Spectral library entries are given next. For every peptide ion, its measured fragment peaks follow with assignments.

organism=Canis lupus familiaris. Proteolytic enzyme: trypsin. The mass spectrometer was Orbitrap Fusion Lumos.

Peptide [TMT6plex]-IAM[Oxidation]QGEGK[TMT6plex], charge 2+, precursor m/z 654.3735
[622.375:100] precursor-CH4SO++
[230.170:27] intact tag
[496.274:18]
[579.849:15]
[901.495:12] y7-CH4SO
[1086.614:12]
[343.254:11] b1
[830.461:9] y6-CH4SO
[315.259:9] a1
[433.297:9] y2
[619.361:9] y4
[414.292:8] b2
[1088.621:8]
[248.180:5]
[1085.616:5]
[376.276:4] y1
[497.327:4] b3-CH4SO
[747.417:4] y5
[175.119:3]
[613.861:3]
[1014.584:3]
[625.390:3] b4-CH4SO
[1152.631:3]
[811.454:3] b6-CH4SO
[284.471:3]
[645.856:3] precursor-NH3++
[617.802:3]
[934.368:2]
[941.894:2]
[176.159:2]
[301.246:2]
[507.067:2]
[373.297:2]
[139.236:2]
[192.059:2]
[131.882:2]
[136.330:2]
[108.997:1]
[110.071:1]
[109.407:1]
ID confidence: secure, 99%